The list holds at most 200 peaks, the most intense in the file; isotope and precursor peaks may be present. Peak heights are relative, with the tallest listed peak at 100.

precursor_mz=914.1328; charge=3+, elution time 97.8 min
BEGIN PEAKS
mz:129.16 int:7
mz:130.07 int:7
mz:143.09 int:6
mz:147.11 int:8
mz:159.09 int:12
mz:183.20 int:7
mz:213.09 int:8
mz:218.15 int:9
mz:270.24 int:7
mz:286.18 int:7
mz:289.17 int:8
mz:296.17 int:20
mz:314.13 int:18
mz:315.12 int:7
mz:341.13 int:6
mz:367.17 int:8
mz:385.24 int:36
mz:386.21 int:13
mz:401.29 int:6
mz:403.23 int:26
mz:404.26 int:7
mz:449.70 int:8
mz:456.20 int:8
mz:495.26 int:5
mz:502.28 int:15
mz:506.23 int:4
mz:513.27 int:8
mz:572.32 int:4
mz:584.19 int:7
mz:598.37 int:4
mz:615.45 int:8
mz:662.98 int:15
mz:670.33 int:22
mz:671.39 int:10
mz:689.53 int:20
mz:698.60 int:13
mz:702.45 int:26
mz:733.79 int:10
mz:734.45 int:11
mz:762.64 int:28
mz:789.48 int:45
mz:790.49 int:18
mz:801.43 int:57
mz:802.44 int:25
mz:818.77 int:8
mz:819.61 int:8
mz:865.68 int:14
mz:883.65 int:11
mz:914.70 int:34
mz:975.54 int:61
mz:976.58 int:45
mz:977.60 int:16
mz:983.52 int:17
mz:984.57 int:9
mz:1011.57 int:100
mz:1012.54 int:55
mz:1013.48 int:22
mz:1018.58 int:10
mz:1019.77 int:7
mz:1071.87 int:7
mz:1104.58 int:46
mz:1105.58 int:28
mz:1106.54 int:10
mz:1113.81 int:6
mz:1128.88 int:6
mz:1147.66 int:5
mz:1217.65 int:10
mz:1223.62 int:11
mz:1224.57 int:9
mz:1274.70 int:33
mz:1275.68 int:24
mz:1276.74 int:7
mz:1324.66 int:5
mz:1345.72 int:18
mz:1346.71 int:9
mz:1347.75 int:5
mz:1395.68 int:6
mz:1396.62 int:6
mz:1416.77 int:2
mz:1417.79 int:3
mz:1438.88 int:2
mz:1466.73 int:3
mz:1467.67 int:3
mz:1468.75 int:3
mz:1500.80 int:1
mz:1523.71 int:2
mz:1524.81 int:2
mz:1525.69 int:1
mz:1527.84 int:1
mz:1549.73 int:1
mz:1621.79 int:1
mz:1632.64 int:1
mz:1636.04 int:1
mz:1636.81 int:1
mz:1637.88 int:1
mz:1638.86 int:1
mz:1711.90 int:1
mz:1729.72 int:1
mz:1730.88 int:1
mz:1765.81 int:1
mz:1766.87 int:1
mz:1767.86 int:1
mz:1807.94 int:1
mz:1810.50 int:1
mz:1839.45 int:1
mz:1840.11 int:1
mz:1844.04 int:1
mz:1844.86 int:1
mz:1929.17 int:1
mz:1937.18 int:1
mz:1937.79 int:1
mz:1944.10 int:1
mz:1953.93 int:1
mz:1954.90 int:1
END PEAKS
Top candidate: RLDPGMMPLPDTAAGLEWSSLVNAAK (prob. 0.99)
PTMs: none; Calculated monoisotopic mass: 2739.3724 Da; Explained intensity: 72%; From protein: Signal-induced proliferation-associated 1-like protein 3 (Sipa1l3, G3X9J0); Observed mass: 2739.377 Da
Annotation:
1011.57,b9
975.54,y9
801.43,b7
1012.54,b9 M+1
1104.58,y10
789.48,y8
385.24,b3
1274.70,y12
1105.58,y10 M+1
762.64,b15^2
702.45,y7
403.23,y4
802.44,b7 M+1
1275.68,y12 M+1
670.33,b6
689.53,b13-H2O^2
1345.72,y13
790.49,y8 M+1
983.52,a9
662.98,b12^2
502.28,y5
865.68,y17^2
698.60,b13^2
159.09,immonium W
883.65,b17^2
1223.62,b11
1217.65,y11
733.79,b14^2
671.39,b6 M+1
1346.71,y13 M+1
218.15,y2
1224.57,b11 M+1
615.45,y6
449.70,b8^2
147.11,y1
289.17,y3
367.17,b3-H2O
270.24,b2
404.26,y4 M+1
401.29,b7^2
1396.62,b13 M+1
1395.68,b13
1324.66,b12
598.37,y6-NH3
506.23,b9^2
1467.67,b14 M+1
1466.73,b14
1417.79,y14 M+1
1416.77,y14
1524.81,b15 M+1
1523.71,b15
1636.81,b16

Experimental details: The sample originates from Mus musculus. Sample details: strain: TX1072 female embryonic stem cell line or derived clone; material: embryonic stem cell nuclear extract; extract: anti-FLAG immunoprecipitation, on-bead digest. Proteins were cut into peptides with trypsin. The instrument in this experiment was Orbitrap Fusion; ions were fragmented by HCD. Fragment tolerance: 0.5 m/z.